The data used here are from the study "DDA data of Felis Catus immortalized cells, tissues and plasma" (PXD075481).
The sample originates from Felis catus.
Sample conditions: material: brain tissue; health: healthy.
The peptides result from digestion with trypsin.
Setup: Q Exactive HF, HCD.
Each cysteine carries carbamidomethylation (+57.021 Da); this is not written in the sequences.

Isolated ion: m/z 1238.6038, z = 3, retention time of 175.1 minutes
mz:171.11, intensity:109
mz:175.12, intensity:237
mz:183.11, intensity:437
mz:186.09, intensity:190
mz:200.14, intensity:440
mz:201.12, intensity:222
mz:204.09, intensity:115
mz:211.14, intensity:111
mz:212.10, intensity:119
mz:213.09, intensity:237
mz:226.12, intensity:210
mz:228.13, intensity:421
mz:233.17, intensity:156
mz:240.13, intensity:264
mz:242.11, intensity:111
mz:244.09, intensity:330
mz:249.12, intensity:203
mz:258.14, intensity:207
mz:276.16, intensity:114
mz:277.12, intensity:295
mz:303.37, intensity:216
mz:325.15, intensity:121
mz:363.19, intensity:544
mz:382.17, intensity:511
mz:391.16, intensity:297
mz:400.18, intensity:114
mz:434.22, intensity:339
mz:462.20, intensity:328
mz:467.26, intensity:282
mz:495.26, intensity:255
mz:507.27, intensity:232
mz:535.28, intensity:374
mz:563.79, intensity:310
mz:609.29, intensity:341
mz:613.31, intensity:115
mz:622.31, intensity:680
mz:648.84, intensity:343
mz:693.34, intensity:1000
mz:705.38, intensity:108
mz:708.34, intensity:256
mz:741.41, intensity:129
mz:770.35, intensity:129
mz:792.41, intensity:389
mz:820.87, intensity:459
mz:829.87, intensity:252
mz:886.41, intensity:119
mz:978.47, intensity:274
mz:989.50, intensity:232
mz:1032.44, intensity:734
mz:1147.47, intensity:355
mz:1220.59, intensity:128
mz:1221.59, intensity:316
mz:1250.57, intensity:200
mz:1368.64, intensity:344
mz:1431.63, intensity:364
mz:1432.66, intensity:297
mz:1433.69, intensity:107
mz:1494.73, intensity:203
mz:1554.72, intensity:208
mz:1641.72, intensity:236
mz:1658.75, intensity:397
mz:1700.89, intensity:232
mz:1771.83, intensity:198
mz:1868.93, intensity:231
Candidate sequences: {"QVNGIDPNRDSAEFDLLFENAFDQWVASTASEK": "highly likely"}
Mods: none
Calculated mass: 3712.7281 Da
Backbone bonds with an ion: 13 of 32
From protein: Syntaxin binding protein 6 (STXBP6, A0ABI7YBP0)
Protein positions: 143-175
Residues the ladder does not order: Q1-V2, N3-D15, L17-A21, D23-Q24, E32-K33
Identified fragments:
693.34 → y7
622.31 → y6
363.19 → y3
382.17 → b4-NH3
820.87 → b15-H2O 2+
200.14 → a2
228.13 → b2
1658.75 → b15
792.41 → y8
535.28 → y5
1368.64 → y12
609.29 → b6-H2O
434.22 → y4
244.09 → internal EN
462.20 → internal FENA
1221.59 → y11
391.16 → internal FEN
277.12 → internal EF
978.47 → y9
495.26 → b5-NH3
829.87 → b15 2+
213.09 → internal DP
1641.72 → b15-NH3
258.14 → y2-H2O
249.12 → internal EF-CO
1250.57 → b12-NH3
1771.83 → b16
186.09 → internal NA
325.15 → b3-NH3
212.10 → internal PN
886.41 → b16 2+
276.16 → y2
400.18 → internal NGID
171.11 → internal GI